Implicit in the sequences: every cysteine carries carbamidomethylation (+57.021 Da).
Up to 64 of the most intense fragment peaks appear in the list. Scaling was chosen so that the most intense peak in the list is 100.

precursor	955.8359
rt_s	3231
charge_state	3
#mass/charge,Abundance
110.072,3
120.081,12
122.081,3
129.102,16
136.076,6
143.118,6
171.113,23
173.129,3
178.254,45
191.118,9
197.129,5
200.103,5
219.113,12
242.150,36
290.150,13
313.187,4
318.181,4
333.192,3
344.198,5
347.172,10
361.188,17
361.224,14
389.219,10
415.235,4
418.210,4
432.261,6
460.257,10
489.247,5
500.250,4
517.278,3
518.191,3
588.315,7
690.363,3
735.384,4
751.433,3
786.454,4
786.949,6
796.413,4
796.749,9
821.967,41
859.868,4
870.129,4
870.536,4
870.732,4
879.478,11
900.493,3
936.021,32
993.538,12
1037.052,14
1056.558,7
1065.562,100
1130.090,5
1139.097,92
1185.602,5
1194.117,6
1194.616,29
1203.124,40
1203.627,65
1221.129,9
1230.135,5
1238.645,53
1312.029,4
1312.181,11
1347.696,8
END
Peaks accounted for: y14^2+ (786.454); y15^2+ (821.967); y16^2+ (879.478); y17^2+ (936.021); y18^2+ (993.538); y19^2+ (1037.052); y20^2+ (1065.562); y21^2+ (1139.097); y22^2+ (1203.124); y23^2+ (1238.645); y24^2+ (1312.181); y25^2+ (1347.696); b2 (171.113); b3 (242.150); b4 (389.219); b5 (460.257); b6 (588.315); b7 (735.384); y8-NH3 (900.493); y20-H2O^2+ (1056.558); y21-H2O^2+ (1130.090); y22-H2O^2+ (1194.117); y22-NH3^2+ (1194.616); y23-NH3^2+ (1230.135); a2 (143.118); a4 (361.224); a5 (432.261); internal AF-CO (191.118); internal AQ (200.103); internal AF (219.113); internal AAF (290.150); internal FAQ (347.172); internal AAFA (361.188); internal AFAQ (418.210); immonium F (120.081); y22^2+ iso1 (1203.627)
Candidates, best first:
  VAAFAQFGSDLDAATQQLLSRGVRLTE selected as M+1 90%
Formula: C125H202N36O41 | Theoretical neutral mass: 2863.4828 Da | Intensity explained: 81% | Bond coverage: 12 of 26 | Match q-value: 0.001 | Protein: ATP synthase F(1) complex subunit alpha, mitochondrial (ATP5F1A, P25705) | Measured neutral mass: 2864.486 Da (M+1 peak) | Order not shown by the fragments: V1-A2, A14-E27

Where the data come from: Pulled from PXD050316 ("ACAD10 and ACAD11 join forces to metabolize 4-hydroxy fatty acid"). The sample derives from Homo sapiens. Sample details: material: cell lysate affinity pull-down; extract: anti-HA pull-down. Cleaved with Glu-C. Peptides were fragmented with HCD and the spectra were recorded on Orbitrap Fusion Lumos.